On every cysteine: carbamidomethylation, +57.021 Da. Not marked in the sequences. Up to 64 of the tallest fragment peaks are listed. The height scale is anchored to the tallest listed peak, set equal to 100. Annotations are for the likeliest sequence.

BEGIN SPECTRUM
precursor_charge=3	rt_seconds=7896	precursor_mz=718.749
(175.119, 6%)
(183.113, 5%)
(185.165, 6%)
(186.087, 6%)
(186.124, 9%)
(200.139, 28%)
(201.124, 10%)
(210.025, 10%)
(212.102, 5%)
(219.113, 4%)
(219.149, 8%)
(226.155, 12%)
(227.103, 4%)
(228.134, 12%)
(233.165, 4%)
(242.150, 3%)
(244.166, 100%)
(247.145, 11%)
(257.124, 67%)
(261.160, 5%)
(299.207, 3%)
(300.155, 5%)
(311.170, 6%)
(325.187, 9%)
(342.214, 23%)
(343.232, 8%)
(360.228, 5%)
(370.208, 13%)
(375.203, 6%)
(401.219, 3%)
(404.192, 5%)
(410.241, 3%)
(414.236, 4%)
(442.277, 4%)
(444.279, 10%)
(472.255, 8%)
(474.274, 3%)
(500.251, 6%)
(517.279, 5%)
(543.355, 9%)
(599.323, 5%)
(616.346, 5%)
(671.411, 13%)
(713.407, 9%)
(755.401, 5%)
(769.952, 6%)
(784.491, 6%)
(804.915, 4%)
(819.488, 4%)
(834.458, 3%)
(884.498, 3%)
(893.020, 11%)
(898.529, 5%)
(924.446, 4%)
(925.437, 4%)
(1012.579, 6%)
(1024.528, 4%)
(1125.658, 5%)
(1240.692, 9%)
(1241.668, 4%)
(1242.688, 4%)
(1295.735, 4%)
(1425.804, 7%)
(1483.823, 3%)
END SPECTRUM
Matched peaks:
- y2 +PK, 244.166
- y3 +V, 343.232
- y4 +T, 444.279
- y5 +V, 543.355
- y6 +Q, 671.411
- y7 +L, 784.491
- y8 +N, 898.529
- y9 +N, 1012.579
- y10 +L, 1125.658
- y11 +D, 1240.692
- y13 +GK, 1425.804
- y13^2, 713.407
- y14^2 +I, 769.952
- y15^2 +V, 819.488
- y16^2 +F, 893.020
- b3 +AAN, 257.124
- b4 +I, 370.208
- b5 +F, 517.279
- b6 +V, 616.346
- b14, 1483.823
- y2-18, 226.155
- y16-17^2, 884.498
- b5-17, 500.251
- b6-17, 599.323
- a4, 342.214
- int(VT-18), 183.113
- int(AN), 186.087
- int(GK), 186.124
- int(NI-28), 200.139
- int(VT), 201.124
- int(FV-28), 219.149
- int(NI), 228.134
- int(IF-28), 233.165
- int(LQ), 242.150
- int(FV), 247.145
- int(IF), 261.160
- int(IGK), 299.207
- int(IFV), 360.228
- int(NIF), 375.203
- int(IGKD), 414.236
- int(NIFV), 474.274
Top candidate: AANIFVIGKDLNNLQVTVPK
Estimated confidence: 99%
Molecular formula: C98H164N26O28
Calculated monoisotopic mass: 2153.2208 Da
Cleavages seen: 15 of 19
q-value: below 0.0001
Protein match: 40S ribosomal protein S4 (LtaPh_1311141, A0A640KBM0)
Organism: Leishmania tarentolae
Neutral mass: 2153.225 Da
Order taken from the database: A1-N3, G8-K9, P19-K20

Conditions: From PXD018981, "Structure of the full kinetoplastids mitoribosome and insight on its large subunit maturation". Species listed for the study: Leishmania tarentolae and Trypanosoma cruzi cruzi. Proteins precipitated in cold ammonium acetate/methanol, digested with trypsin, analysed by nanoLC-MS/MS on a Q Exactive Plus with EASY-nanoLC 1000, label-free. Peptides were produced with trypsin as the protease. Peptide fragmentation: HCD.